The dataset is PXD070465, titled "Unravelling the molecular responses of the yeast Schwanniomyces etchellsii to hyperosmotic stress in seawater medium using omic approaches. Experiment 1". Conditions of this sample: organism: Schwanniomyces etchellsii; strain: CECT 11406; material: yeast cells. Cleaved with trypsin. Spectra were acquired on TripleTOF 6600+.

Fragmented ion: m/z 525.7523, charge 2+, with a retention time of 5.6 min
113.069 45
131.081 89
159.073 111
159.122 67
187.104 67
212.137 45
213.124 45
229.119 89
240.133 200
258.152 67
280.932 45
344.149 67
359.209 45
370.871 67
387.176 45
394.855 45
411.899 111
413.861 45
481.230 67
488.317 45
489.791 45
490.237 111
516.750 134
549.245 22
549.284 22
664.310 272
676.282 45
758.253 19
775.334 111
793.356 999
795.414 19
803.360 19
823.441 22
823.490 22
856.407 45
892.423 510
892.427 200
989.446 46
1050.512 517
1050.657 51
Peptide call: ASVEDSSVEK
ID confidence: high, 99%
Mods: none
Error: +2.2 ppm
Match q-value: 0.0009
Neutral mass: 1049.490 Da
Order not shown by the fragments: E9-K10
Ion assignments: y5 = 549.284, y6 +D = 664.310, y7 +E = 793.356, y8 +V = 892.427, y9^2 +S = 490.237, b7 = 676.282, b8 +V = 775.334, y9-H2O^2 = 481.230, b3-H2O = 240.133, a2 = 131.081, precursor-H2O^2 = 516.750, int. VE = 229.119